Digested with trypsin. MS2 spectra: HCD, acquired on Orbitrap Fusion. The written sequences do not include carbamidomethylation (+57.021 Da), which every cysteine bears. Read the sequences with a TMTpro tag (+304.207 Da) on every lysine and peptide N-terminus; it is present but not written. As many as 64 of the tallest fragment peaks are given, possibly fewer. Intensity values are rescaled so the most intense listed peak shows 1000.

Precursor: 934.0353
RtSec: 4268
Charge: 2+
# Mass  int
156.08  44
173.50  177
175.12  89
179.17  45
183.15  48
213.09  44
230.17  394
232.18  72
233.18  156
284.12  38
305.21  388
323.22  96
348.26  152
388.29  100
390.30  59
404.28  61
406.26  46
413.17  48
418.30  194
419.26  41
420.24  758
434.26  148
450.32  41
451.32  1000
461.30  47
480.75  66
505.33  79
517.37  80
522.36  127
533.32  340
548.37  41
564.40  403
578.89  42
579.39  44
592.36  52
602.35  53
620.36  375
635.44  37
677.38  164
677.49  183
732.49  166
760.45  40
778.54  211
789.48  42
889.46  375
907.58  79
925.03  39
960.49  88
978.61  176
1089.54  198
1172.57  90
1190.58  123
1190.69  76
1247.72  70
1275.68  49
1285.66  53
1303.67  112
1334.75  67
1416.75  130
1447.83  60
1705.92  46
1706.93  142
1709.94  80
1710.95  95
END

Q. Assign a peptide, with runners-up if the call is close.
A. DLSGPDAETLLK, 99%

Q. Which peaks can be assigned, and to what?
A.
451.32: y1
420.24: b1
564.40: y2
305.21: cleaved tag
889.46: b6
620.36: b3
533.32: b2
778.54: y4
1089.54: b8
677.49: y3
978.61: y6
677.38: b4
1416.75: b11
1190.58: b9
1303.67: b10
1172.57: b9-H2O
960.49: b7
907.58: y5
505.33: a2
1190.69: y8
1247.72: y9
1334.75: y10
1447.83: y11
1285.66: b10-H2O
602.35: b3-H2O
592.36: a3
1275.68: a10
413.17: int. PDAE
213.09: int. PD
925.03: precursor-H2O^2+
284.12: int. PDA